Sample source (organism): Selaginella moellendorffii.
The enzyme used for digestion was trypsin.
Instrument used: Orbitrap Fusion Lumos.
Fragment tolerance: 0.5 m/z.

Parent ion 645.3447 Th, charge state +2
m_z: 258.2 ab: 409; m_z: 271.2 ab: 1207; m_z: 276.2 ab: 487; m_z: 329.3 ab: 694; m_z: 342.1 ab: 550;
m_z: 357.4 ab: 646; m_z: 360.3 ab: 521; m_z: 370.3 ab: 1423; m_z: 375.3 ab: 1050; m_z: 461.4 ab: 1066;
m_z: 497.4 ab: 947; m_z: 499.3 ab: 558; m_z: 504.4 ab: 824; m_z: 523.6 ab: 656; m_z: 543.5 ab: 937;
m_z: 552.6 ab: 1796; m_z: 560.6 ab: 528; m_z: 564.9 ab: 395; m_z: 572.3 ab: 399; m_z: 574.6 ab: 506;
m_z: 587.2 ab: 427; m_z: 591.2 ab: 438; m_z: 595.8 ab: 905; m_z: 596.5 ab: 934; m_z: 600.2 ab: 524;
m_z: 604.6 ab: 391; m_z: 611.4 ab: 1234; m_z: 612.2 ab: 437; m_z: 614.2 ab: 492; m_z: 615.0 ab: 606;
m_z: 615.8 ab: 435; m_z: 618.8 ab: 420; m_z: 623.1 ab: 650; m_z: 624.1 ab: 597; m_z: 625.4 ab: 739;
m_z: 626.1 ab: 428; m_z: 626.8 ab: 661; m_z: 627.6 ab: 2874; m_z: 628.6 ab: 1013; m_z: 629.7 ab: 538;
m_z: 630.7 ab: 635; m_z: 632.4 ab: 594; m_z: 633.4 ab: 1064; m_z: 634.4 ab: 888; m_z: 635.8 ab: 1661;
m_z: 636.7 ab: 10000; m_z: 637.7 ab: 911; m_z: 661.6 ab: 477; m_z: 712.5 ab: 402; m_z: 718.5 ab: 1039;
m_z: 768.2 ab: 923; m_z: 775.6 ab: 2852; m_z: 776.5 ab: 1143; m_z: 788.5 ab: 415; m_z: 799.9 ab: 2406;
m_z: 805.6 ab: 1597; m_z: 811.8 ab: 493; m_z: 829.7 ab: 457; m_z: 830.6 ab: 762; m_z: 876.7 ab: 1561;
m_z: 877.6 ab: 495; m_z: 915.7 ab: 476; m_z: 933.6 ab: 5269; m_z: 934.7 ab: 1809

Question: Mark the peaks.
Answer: 360.3 = y4 | 461.4 = y5 +T | 560.6 = y6 +V | 661.6 = y7 +T | 718.5 = y8 +G | 775.6 = y9 +G | 876.7 = y10 +T | 933.6 = y11 +G | 552.6 = y13++ +GI | 357.4 = b4 | 915.7 = y11-H2O | 497.4 = b6-H2O | 712.5 = b9-H2O | 329.3 = a4 | 543.5 = y6-NH3 or y13-H2O++ | 636.7 = parent-H2O++ | 776.5 = y9 M+1 | 877.6 = y10 M+1 | 934.7 = y11 M+1

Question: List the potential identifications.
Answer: VSGIGTGGTVTGAGR (prob. 99%)